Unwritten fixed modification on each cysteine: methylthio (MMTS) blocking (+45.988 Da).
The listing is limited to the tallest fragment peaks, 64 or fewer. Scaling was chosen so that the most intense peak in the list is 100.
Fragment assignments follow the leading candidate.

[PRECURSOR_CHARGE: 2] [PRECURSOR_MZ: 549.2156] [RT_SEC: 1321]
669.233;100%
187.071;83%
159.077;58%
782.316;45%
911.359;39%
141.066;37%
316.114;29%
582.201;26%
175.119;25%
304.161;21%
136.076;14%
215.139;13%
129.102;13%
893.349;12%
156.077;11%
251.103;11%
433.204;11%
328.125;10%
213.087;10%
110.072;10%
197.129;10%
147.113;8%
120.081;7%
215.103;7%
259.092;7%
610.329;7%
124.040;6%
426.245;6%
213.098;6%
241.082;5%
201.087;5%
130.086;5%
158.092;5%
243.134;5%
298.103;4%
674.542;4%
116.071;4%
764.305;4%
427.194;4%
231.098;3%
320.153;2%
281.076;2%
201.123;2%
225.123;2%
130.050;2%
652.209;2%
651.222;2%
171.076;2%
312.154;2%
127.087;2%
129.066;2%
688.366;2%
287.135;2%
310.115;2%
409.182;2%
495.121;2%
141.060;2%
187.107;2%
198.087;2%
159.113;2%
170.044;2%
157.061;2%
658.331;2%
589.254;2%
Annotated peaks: 158.092 (y1-NH3), 159.077 (a2), 175.119 (y1), 187.071 (b2), 201.123 (int LS), 215.139 (int EL-CO), 225.123 (int EL-H2O), 231.098 (int EE-CO), 241.082 (int EE-H2O), 243.134 (int EL), 259.092 (int EE), 287.135 (y2-NH3), 298.103 (b3-H2O), 304.161 (y2), 316.114 (b3), 433.204 (y3), 495.121 (int SCEE), 582.201 (y4), 651.222 (y5-H2O), 652.209 (y5-NH3), 669.233 (y5), 764.305 (y6-H2O), 782.316 (y6), 893.349 (y7-H2O), 911.359 (y7)
Peptide candidates:
#1 GEELSCEER	99%
Molecular formula: C41H68N12O19S2
Calculated monoisotopic mass: 1096.4165 Da
Precursor error: +0.1 ppm
Intensity explained: 69%
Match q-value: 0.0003
Source protein: 14-3-3 protein sigma (SFN, P31947)

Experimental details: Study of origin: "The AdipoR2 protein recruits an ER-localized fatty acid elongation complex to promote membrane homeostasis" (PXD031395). Species in the dataset: Caenorhabditis elegans and Homo sapiens. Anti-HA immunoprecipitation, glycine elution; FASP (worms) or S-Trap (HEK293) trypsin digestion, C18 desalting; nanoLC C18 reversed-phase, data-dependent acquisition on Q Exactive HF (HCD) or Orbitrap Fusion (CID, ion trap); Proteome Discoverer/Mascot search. Sample conditions: strain: HEK293; material: cells; genotype: HA::AdipoR2 stable expression; extract: anti-HA immunoprecipitate; method: Q Exactive HF, HCD. Digestion was done with trypsin. Note that fragmentation was by HCD.